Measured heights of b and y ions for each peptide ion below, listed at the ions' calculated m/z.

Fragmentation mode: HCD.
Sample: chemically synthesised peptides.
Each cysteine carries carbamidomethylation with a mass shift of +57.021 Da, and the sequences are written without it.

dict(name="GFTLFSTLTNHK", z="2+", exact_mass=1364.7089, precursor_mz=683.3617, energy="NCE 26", data=[(147.113, 4, "y1"), (205.097, 13, "b2"), (284.172, 7, "y2"), (306.145, 54, "b3"), (398.215, 9, "y3"), (400.717, 2, "y7(2+)"), (419.229, 17, "b4"), (474.251, 10, "y8(2+)"), (499.262, 18, "y4"), (530.793, 17, "y9(2+)"), (566.297, 7, "b5"), (581.317, 36, "y10(2+)"), (612.346, 12, "y5"), (653.329, 3, "b6"), (654.851, 3, "y11(2+)"), (713.394, 24, "y6"), (800.426, 88, "y7"), (867.461, 1, "b8"), (947.495, 100, "y8"), (1060.579, 20, "y9"), (1161.626, 10, "y10"), (1219.611, 2, "b11")])

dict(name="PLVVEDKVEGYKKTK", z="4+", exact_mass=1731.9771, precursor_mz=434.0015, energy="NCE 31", data=[(126.090, 3, "y3(3+)"), (147.113, 60, "y1"), (211.144, 12, "b2"), (242.150, 3, "y6(3+)"), (248.160, 19, "y2"), (310.213, 3, "b3"), (334.211, 3, "y5(2+)"), (360.885, 3, "y9(3+)"), (362.721, 11, "y6(2+)"), (376.255, 12, "y3"), (399.228, 20, "y10(3+)"), (427.243, 8, "y7(2+)"), (475.265, 40, "y12(3+)"), (476.777, 17, "y8(2+)"), (504.350, 6, "y4"), (508.287, 18, "y13(3+)"), (540.824, 18, "y9(2+)"), (545.982, 7, "y14(3+)"), (598.338, 21, "y10(2+)"), (653.350, 5, "b6"), (662.859, 42, "y11(2+)"), (712.393, 100, "y12(2+)"), (724.435, 14, "y6"), (761.927, 25, "y13(2+)"), (853.478, 20, "y7"), (952.546, 7, "y8")])

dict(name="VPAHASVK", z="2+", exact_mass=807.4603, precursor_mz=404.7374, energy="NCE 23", data=[(147.113, 4, "y1"), (197.128, 5, "b2"), (271.158, 1, "y5(2+)"), (306.677, 2, "y6(2+)"), (355.203, 100, "y7(2+)"), (404.250, 5, "y4"), (541.309, 4, "y5"), (563.294, 1, "b6"), (612.346, 13, "y6"), (662.362, 2, "b7"), (709.399, 16, "y7")])

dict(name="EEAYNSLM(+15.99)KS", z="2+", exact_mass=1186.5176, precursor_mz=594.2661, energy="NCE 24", data=[(234.145, 40, "y2"), (259.092, 33, "b2"), (330.130, 17, "b3"), (381.180, 23, "y3"), (429.705, 20, "y7(2+)"), (465.223, 19, "y8(2+)"), (494.264, 19, "y4"), (581.296, 61, "y5"), (695.339, 100, "y6"), (858.403, 60, "y7"), (929.440, 66, "y8")])

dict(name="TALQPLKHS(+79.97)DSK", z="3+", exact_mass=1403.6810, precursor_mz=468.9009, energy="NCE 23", data=[(147.113, 2, "y1"), (173.092, 38, "b2"), (234.145, 16, "y2"), (286.176, 5, "b3"), (414.235, 3, "b4"), (496.234, 41, "y8(2+)"), (511.287, 3, "b5"), (516.170, 1, "y4"), (560.263, 10, "y9(2+)"), (586.279, 14, "b10(2+)"), (616.805, 100, "y10(2+)"), (652.324, 22, "y11(2+)"), (653.229, 2, "y5"), (991.461, 13, "y8")])

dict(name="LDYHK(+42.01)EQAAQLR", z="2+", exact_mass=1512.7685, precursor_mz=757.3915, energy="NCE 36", data=[(175.119, 20, "y1"), (229.118, 6, "b2"), (416.262, 6, "y3"), (487.299, 11, "y4"), (529.241, 11, "b4"), (558.336, 17, "y5"), (561.804, 35, "y9(2+)"), (643.336, 12, "y10(2+)"), (686.394, 30, "y6"), (699.346, 7, "b5"), (700.849, 6, "y11(2+)"), (815.437, 78, "y7"), (828.389, 5, "b6"), (956.447, 2, "b7"), (985.543, 100, "y8"), (1027.484, 2, "b8"), (1098.521, 2, "b9"), (1122.601, 18, "y9"), (1285.665, 2, "y10")])

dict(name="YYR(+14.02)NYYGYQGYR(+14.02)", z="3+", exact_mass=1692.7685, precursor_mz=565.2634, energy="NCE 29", data=[(189.135, 18, "y1"), (350.674, 4, "y5(2+)"), (352.198, 4, "y2"), (387.682, 5, "b5(2+)"), (409.219, 65, "y3"), (537.278, 71, "y4"), (611.294, 15, "b4"), (684.328, 13, "y10(2+)"), (700.341, 26, "y5"), (757.363, 100, "y6"), (765.860, 13, "y11(2+)"), (774.357, 53, "b5"), (920.426, 13, "y7"), (937.420, 13, "b6"), (994.442, 53, "b7"), (1157.505, 15, "b8")])

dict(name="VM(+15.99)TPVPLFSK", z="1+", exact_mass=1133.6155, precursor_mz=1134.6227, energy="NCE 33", data=[(147.113, 1, "y1"), (234.145, 2, "y2"), (247.111, 10, "b2"), (348.159, 12, "b3"), (381.213, 16, "y3"), (494.297, 3, "y4"), (544.280, 5, "b5"), (591.350, 100, "y5"), (690.419, 3, "y6"), (754.417, 2, "b7"), (787.471, 21, "y7"), (888.519, 8, "y8"), (901.485, 2, "b8")])

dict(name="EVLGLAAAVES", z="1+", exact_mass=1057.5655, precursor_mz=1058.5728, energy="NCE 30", data=[(229.118, 30, "b2"), (235.092, 6, "y2"), (342.202, 17, "b3"), (399.224, 55, "b4"), (512.308, 43, "b5"), (583.345, 65, "b6"), (654.382, 100, "b7"), (725.419, 86, "b8"), (824.488, 20, "b9")])

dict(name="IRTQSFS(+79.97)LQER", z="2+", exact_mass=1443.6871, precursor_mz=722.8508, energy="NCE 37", data=[(175.119, 100, "y1"), (270.192, 18, "b2"), (304.162, 17, "y2"), (371.240, 11, "b3"), (432.220, 17, "y3"), (499.299, 12, "b4"), (545.304, 30, "y4"), (586.331, 13, "b5"), (733.399, 14, "b6")])

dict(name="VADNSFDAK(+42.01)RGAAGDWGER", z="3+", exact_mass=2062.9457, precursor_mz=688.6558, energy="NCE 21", data=[(171.113, 20, "b2"), (286.140, 8, "b3"), (395.678, 1, "y7(2+)"), (400.183, 4, "b4"), (487.215, 5, "b5"), (537.757, 8, "y10(2+)"), (547.262, 6, "y4"), (573.781, 3, "b10(2+)"), (602.291, 3, "b11(2+)"), (622.810, 5, "y11(2+)"), (634.283, 1, "b6"), (637.810, 6, "b12(2+)"), (658.329, 13, "y12(2+)"), (662.289, 1, "y5"), (673.328, 7, "b13(2+)"), (715.842, 24, "y13(2+)"), (719.311, 9, "y6"), (749.310, 2, "b7"), (759.353, 2, "b15(2+)"), (789.376, 38, "y14(2+)"), (790.348, 11, "y7"), (832.892, 29, "y15(2+)"), (861.385, 2, "y8"), (889.914, 24, "y16(2+)"), (918.406, 4, "y9"), (947.427, 100, "y17(2+)"), (982.946, 38, "y18(2+)")])

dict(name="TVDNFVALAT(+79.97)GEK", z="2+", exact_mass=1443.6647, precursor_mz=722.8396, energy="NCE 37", data=[(147.113, 80, "y1"), (201.123, 100, "b2"), (316.150, 34, "b3"), (333.177, 78, "y3"), (577.262, 24, "b5"), (769.349, 50, "y7"), (868.418, 35, "y8")])

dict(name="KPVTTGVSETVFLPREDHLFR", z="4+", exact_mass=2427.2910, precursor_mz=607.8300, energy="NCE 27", data=[(175.119, 7, "y1"), (218.139, 1, "y3(2+)"), (226.155, 1, "b2"), (325.223, 2, "b3"), (357.189, 1, "y8(3+)"), (385.724, 3, "b8(2+)"), (426.271, 2, "b4"), (435.271, 1, "y3"), (443.907, 5, "y10(3+)"), (450.245, 3, "b9(2+)"), (476.930, 5, "y11(3+)"), (500.769, 6, "b10(2+)"), (510.612, 5, "y12(3+)"), (527.319, 4, "b5"), (535.281, 16, "y8(2+)"), (550.303, 1, "b11(2+)"), (572.330, 7, "y4"), (581.321, 1, "b16(3+)"), (582.637, 6, "y14(3+)"), (584.340, 25, "b6"), (591.823, 17, "y9(2+)"), (665.357, 100, "y10(2+)"), (683.409, 26, "b7"), (714.891, 35, "y11(2+)"), (765.415, 44, "y12(2+)"), (767.406, 4, "y20(3+)"), (770.441, 8, "b8"), (829.936, 15, "y13(2+)"), (873.452, 20, "y14(2+)"), (899.483, 8, "b9"), (1000.531, 6, "b10")])